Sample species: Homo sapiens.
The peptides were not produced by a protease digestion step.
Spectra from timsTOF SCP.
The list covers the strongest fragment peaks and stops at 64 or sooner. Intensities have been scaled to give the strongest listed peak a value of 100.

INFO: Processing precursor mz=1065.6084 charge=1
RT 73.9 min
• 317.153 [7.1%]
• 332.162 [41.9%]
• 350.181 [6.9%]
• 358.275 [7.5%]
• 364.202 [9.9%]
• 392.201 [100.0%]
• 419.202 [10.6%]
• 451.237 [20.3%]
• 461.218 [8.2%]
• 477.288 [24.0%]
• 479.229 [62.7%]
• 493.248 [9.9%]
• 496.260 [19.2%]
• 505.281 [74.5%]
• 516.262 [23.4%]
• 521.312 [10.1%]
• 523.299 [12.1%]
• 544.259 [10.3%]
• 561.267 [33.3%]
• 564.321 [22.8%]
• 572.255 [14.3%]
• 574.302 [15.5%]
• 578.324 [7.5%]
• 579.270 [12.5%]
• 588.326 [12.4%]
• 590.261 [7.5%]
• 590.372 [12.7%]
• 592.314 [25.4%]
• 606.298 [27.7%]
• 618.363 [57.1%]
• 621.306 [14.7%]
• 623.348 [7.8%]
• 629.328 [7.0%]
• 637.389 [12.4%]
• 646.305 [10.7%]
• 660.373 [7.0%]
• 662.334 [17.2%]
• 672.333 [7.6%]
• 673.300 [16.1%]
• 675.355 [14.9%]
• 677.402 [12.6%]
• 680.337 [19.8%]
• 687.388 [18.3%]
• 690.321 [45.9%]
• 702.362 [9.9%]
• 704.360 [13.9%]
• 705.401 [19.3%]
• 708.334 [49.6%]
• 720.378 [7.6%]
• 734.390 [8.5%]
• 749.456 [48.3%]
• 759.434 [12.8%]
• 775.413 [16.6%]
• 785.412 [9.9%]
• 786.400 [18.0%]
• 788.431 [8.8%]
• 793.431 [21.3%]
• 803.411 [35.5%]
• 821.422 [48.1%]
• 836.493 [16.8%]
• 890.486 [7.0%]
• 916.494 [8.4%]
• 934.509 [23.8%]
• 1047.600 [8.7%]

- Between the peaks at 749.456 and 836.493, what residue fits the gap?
  A gap of 87.037 fits serine (S), residue mass 87.032.

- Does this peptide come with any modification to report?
  None.

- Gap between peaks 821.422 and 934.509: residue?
  Taking the difference yields 113.087, in agreement with leucine or isoleucine (L/I), residue mass 113.084.

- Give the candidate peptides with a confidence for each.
  TQSPFFLLL (confident)

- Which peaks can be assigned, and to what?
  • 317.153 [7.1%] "b3"
• 332.162 [41.9%] "int(SPF)"
• 350.181 [6.9%] "unknown"
• 358.275 [7.5%] "y3"
• 364.202 [9.9%] "unknown"
• 392.201 [100.0%] "int(PFF)"
• 419.202 [10.6%] "unknown"
• 451.237 [20.3%] "unknown"
• 461.218 [8.2%] "unknown"
• 477.288 [24.0%] "unknown"
• 479.229 [62.7%] "int(SPFF)"
• 493.248 [9.9%] "unknown"
• 496.260 [19.2%] "unknown"
• 505.281 [74.5%] "int(PFFL)"
• 516.262 [23.4%] "unknown"
• 521.312 [10.1%] "int(FFLL)"
• 523.299 [12.1%] "unknown"
• 544.259 [10.3%] "unknown"
• 561.267 [33.3%] "b5"
• 564.321 [22.8%] "unknown"
• 572.255 [14.3%] "unknown"
• 574.302 [15.5%] "unknown"
• 578.324 [7.5%] "unknown"
• 579.270 [12.5%] "unknown"
• 588.326 [12.4%] "unknown"
• 590.261 [7.5%] "unknown"
• 590.372 [12.7%] "unknown"
• 592.314 [25.4%] "unknown"
• 606.298 [27.7%] "unknown"
• 618.363 [57.1%] "int(PFFLL)"
• 621.306 [14.7%] "unknown"
• 623.348 [7.8%] "unknown"
• 629.328 [7.0%] "unknown"
• 637.389 [12.4%] "unknown"
• 646.305 [10.7%] "unknown"
• 660.373 [7.0%] "unknown"
• 662.334 [17.2%] "unknown"
• 672.333 [7.6%] "unknown"
• 673.300 [16.1%] "unknown"
• 675.355 [14.9%] "unknown"
• 677.402 [12.6%] "unknown"
• 680.337 [19.8%] "a6"
• 687.388 [18.3%] "unknown"
• 690.321 [45.9%] "b6-H2O"
• 702.362 [9.9%] "unknown"
• 704.360 [13.9%] "unknown"
• 705.401 [19.3%] "unknown"
• 708.334 [49.6%] "b6"
• 720.378 [7.6%] "unknown"
• 734.390 [8.5%] "unknown"
• 749.456 [48.3%] "y6"
• 759.434 [12.8%] "unknown"
• 775.413 [16.6%] "unknown"
• 785.412 [9.9%] "unknown"
• 786.400 [18.0%] "unknown"
• 788.431 [8.8%] "unknown"
• 793.431 [21.3%] "a7"
• 803.411 [35.5%] "b7-H2O"
• 821.422 [48.1%] "b7"
• 836.493 [16.8%] "y7"
• 890.486 [7.0%] "unknown"
• 916.494 [8.4%] "b8-H2O"
• 934.509 [23.8%] "b8"
• 1047.600 [8.7%] "prec-H2O"

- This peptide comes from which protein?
  Mucin-1 (MUC1, P15941), residues 5 to 13.

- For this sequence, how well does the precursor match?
  Computed m/z 1065.5979, giving +9.8 ppm error.